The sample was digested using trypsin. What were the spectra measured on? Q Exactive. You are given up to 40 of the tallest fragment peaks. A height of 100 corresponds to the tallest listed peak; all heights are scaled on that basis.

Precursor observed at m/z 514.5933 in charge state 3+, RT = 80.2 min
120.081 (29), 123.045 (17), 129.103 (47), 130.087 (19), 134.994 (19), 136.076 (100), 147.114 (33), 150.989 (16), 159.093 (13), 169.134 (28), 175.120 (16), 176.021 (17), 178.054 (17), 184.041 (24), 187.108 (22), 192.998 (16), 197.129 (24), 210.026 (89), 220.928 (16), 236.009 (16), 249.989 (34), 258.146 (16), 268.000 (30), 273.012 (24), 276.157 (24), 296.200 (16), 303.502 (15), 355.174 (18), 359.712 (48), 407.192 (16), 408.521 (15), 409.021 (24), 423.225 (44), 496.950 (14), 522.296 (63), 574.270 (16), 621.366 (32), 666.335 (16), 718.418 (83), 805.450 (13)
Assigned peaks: y1 147.11; y2 276.16; y3 423.23; y4 522.30; y5 621.37; y6 718.42; y6++ 359.71; y7 805.45; b5 574.27; y1-H2O 129.10; y1-NH3 130.09; y2-H2O 258.15; internal-PV-CO 169.13; internal-PV 197.13; internal-PVV 296.20; immonium F 120.08; immonium Y 136.08
Assignment: ANKMEYSPVVFEK [0.99]
Monoisotopic mass: 1540.7596 Da
Error: -1.0 ppm
Share of listed intensity explained: 56%
Bonds covered: 8 of 12